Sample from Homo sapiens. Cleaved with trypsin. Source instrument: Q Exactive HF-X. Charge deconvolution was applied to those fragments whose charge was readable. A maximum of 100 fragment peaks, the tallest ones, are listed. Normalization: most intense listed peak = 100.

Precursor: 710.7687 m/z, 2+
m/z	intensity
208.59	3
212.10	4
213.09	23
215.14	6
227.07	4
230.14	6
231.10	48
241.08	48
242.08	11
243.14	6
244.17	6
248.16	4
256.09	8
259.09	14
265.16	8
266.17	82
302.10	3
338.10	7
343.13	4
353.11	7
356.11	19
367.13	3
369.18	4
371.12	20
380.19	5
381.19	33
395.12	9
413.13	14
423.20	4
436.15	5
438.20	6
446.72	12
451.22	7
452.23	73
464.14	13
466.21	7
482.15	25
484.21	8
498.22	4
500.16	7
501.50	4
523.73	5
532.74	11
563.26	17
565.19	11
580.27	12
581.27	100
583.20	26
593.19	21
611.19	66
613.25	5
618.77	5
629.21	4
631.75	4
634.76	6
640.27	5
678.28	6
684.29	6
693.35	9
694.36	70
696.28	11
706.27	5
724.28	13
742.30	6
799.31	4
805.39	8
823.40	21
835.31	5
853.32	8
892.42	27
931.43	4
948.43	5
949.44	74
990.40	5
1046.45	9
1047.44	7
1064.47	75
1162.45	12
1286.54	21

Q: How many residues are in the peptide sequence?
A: It contains 12 residues.

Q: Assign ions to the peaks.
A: 266.17 = y2 | 381.19 = y3 | 452.23 = y4 | 581.27 = y5 | 694.36 = y6 | 823.40 = y7 | 990.40 = y8 | 1162.45 = y10 | 259.09 = b2 | 248.16 = y2-H2O | 563.26 = y5-H2O | 805.39 = y7-H2O | 892.42 = y8-H3PO4 | 446.72 = y8-H3PO4²⁺ | 949.44 = y9-H3PO4 | 1064.47 = y10-H3PO4 | 532.74 = y10-H3PO4²⁺ | 241.08 = b2-H2O | 356.11 = b3-H2O | 413.13 = b4-H2O | 500.16 = b5-H3PO4 | 629.21 = b6-H3PO4 | 742.30 = b7-H3PO4 | 231.10 = a2 | 215.14 = internal EI-CO | 243.14 = internal EI | 302.10 = internal EDG

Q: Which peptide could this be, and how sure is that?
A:
1. EEDGS[+79.9663]EIEADDK[+4.0251] (0.99)

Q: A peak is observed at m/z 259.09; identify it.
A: The peak at m/z 259.09 is the ion b2, which here means the first 2 residues (EE), charge 1+.

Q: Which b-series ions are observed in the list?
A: b2.

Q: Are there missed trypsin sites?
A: No missed sites.

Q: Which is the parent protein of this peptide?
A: U3 small nucleolar ribonucleoprotein protein MPP10 (MPHOSPH10, O00566), residues 116 to 127.